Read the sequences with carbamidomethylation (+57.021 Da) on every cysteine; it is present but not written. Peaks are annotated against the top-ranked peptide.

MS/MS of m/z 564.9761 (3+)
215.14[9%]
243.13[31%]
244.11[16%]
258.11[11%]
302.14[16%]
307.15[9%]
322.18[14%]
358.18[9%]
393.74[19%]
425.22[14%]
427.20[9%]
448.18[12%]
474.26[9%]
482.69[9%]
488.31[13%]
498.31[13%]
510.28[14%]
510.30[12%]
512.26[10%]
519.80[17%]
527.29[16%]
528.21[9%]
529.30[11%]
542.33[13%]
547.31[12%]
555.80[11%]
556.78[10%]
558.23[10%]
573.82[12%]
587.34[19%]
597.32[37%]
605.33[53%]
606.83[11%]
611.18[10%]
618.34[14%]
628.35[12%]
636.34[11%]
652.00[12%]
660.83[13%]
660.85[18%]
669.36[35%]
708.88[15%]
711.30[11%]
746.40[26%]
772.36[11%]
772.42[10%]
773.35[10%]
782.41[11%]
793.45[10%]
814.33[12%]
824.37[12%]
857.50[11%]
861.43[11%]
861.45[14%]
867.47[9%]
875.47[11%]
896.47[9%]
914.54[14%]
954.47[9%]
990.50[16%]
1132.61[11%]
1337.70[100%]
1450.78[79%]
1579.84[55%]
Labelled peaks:
y7 954.47
y10++ 605.33
y11 1337.70
y11++ 669.36
y12 1450.78
y13 1579.84
b2 243.13
y6-NH3 824.37
y11-NH3++ 660.83
a2 215.14
Putative peptide: LEIQGVVLTMYDRR
Estimated confidence: 90%
Modifications: none; Molecular formula: C74H125N21O22S; Monoisotopic mass: 1691.9029 Da; Mass error: +2.1 ppm; Protein: Chromosome partitioning protein ParA (parA, B8GW31); Taxon: Caulobacter vibrioides; Precursor neutral mass: 1691.906 Da

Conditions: The analysed material came from Caulobacter vibrioides NA1000. Recorded for this sample: strain: NA1000; material: whole cells. The protein sample was treated with trypsin for digestion. The instrument used was timsTOF Pro.